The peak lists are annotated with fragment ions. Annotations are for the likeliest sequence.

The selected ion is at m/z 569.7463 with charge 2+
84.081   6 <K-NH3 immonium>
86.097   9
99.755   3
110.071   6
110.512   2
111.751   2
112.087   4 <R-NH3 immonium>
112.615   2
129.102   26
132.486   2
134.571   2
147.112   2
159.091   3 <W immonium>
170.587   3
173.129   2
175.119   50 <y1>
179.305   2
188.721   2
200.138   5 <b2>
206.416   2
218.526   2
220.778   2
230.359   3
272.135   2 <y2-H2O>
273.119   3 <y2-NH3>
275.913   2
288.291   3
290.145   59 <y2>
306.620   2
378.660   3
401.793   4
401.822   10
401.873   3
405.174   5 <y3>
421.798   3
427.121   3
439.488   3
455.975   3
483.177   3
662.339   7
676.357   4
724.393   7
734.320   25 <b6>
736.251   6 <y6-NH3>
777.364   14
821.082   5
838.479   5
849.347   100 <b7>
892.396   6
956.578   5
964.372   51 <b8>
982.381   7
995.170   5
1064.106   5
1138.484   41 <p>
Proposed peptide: AKWPNDDDR with a sodium ion in place of a proton (+21.982 Da) (unlocalised)
P(correct): 90%
Not ruled out: -
Taxon: Schistosoma mansoni
Measured neutral mass: 1137.478 Da

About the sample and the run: Sample species: Schistosoma mansoni. Conditions of this sample: material: esophageal fragment of adult worm; time: adult, 45 days after mouse infection. Digestion was done with trypsin. Data acquired on Q Exactive HF.